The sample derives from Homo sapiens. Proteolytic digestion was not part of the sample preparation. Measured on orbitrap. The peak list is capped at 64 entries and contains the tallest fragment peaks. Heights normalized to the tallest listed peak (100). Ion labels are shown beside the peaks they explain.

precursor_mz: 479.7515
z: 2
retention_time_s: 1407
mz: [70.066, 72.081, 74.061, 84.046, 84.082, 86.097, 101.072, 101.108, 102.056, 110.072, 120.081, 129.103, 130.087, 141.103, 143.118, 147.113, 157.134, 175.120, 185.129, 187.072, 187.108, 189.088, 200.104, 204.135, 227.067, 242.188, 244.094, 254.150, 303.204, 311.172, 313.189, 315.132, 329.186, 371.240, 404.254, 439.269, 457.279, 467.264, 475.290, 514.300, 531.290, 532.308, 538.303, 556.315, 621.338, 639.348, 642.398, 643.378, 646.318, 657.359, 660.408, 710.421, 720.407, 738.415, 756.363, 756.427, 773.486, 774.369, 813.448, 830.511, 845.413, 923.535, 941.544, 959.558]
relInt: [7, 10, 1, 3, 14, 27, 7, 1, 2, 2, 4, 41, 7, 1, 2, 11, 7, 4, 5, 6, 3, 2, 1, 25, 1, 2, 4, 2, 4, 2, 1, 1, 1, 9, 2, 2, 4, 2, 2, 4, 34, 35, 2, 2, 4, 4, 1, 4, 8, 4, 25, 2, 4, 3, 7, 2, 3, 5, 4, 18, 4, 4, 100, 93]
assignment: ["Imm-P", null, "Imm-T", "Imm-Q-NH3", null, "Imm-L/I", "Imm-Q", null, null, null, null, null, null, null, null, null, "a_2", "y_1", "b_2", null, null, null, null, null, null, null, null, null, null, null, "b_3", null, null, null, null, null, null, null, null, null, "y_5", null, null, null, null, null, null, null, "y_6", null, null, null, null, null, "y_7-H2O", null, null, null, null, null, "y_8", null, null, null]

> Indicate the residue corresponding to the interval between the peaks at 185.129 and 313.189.
Peak-to-peak difference 128.060; matches glutamine (Q), residue mass 128.059.

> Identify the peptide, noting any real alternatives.
LAQDPTASR, 99%
Likely also present: EGIKGATVGK (2+), giving y_1 147.11, b_2 187.07, y_2 204.14, y_3 303.20, y_4 404.25, y_5 475.29, y_6 532.31, b_6 556.32, b_7 657.36, y_7 660.41, b_8 756.43, y_8 773.49, b_9 813.45, y_9 830.51